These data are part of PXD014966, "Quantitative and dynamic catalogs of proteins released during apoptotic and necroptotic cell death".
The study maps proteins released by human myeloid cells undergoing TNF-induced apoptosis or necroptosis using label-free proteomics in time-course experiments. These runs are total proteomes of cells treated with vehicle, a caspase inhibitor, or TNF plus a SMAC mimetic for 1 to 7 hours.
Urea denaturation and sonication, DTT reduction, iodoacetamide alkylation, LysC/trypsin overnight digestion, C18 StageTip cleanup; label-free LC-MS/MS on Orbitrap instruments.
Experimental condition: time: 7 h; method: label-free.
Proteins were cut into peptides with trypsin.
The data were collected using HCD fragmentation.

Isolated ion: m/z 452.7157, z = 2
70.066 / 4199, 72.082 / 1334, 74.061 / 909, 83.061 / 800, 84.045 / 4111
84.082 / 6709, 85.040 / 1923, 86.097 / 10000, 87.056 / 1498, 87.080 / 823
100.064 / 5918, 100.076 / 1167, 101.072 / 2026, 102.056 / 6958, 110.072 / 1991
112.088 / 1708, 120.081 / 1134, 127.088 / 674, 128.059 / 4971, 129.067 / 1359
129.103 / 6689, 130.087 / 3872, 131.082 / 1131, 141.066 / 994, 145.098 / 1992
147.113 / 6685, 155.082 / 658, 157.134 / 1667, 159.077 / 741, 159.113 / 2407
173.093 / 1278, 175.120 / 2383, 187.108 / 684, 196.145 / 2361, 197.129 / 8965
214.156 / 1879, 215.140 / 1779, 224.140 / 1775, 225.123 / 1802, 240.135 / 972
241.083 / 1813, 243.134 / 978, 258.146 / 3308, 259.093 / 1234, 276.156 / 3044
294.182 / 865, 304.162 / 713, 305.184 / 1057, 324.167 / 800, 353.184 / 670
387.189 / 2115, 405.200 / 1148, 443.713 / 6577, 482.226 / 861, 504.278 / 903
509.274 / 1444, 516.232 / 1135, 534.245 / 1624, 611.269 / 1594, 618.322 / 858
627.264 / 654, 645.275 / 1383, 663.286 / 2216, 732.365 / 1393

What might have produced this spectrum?
1. QLEEEEK: confident

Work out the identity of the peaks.
imm(E-H2O)	84.045
imm(K-NH3)	84.082
imm(L/I)	86.097
a1	101.072
imm(E)	102.056
y1-H2O	129.103
y1-NH3	130.087
y1	147.113
a2	214.156
b2-H2O	224.140
b2-NH3	225.123
y2-H2O	258.146
y2	276.156
b3-H2O	353.184
y3-H2O	387.189
y3	405.200
parent-H2O++	443.713
b4-H2O	482.226
y4-H2O	516.232
y4	534.245
b5-H2O	611.269
y5-H2O	645.275
y5	663.286

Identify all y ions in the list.
y1, y2, y3, y4 and y5.

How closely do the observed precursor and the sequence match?
Theory gives m/z 452.7165; the error is then -1.9 ppm.

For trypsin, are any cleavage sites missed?
Count: 0.